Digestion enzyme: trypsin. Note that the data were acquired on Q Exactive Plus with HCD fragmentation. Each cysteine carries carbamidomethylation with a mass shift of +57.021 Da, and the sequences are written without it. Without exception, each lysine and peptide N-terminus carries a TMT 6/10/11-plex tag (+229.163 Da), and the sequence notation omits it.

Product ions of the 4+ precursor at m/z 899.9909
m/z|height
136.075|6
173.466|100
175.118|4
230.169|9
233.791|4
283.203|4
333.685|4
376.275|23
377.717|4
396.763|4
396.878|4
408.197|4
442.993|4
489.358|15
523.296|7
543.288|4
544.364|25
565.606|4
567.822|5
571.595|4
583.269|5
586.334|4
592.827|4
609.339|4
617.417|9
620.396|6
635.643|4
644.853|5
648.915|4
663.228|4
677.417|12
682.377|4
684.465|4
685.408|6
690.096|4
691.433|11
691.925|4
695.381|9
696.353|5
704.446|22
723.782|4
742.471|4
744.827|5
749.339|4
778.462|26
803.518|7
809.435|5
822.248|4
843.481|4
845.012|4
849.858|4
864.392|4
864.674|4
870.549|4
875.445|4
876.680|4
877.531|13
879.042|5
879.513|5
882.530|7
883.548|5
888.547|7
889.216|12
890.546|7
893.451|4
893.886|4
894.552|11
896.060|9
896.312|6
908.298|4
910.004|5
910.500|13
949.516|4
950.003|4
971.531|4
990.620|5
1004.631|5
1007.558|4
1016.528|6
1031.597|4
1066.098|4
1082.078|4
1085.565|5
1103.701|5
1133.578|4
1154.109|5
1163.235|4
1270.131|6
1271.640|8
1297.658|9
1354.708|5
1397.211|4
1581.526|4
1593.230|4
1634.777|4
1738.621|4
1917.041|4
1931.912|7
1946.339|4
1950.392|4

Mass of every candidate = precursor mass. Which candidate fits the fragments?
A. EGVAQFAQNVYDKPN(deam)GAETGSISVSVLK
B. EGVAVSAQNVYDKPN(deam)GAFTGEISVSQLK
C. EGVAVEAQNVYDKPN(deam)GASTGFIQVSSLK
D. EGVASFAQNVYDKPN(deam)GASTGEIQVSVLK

B

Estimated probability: 90%
Matched peaks:
| m/z | ion |
|---|---|
| 376.275 | y1 |
| 489.358 | y2 |
| 617.417 | y3 |
| 704.446 | y4 |
| 803.518 | y5 |
| 890.546 | y6 |
| 586.334 | b4 |
| 685.408 | b5 |
| 843.481 | b7 |
| 971.531 | b8 |
| 1085.565 | b9 |
| 910.500 | b13 2+ |
| 1917.041 | b14 |
| 1016.528 | b15 2+ |
| 1154.109 | b18 2+ |
| 1297.658 | b21 2+ |
| 136.075 | Y immonium |
| 230.169 | tag ion |